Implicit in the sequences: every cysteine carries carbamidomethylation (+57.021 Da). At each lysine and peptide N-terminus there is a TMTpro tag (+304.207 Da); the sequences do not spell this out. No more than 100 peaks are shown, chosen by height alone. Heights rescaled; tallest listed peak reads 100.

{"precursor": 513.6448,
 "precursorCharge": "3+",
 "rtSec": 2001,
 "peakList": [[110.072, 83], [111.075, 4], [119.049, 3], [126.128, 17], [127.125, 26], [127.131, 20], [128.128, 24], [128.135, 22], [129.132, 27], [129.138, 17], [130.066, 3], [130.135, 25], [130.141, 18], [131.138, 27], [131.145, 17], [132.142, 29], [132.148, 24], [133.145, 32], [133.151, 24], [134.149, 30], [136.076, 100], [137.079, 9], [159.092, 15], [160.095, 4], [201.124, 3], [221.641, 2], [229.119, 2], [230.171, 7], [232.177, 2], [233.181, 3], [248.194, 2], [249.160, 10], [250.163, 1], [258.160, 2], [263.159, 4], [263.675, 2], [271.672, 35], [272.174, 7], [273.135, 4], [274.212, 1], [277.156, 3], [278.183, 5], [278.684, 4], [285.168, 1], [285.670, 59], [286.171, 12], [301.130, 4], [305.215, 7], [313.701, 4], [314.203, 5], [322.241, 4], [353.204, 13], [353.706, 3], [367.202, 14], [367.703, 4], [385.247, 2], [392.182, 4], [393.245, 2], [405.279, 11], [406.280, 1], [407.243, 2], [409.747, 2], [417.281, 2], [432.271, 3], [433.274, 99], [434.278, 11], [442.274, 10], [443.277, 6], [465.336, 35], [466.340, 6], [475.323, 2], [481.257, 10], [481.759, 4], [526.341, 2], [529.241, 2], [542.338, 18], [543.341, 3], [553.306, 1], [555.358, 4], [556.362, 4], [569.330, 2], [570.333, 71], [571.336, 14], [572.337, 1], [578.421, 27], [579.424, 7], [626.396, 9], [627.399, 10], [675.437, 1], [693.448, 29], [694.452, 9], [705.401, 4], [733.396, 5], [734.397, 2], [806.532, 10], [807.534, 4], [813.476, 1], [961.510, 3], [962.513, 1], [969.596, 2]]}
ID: not identified
Precursor neutral mass: 1537.913 Da

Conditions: The specimen is from Homo sapiens. Recorded for this sample: material: cells; health: childhood B cell precursor acute lymphoblastic leukemia; extract: soluble protein after heat treatment; fraction: 57. Cleaved with trypsin. Setup: Q Exactive HF, HCD.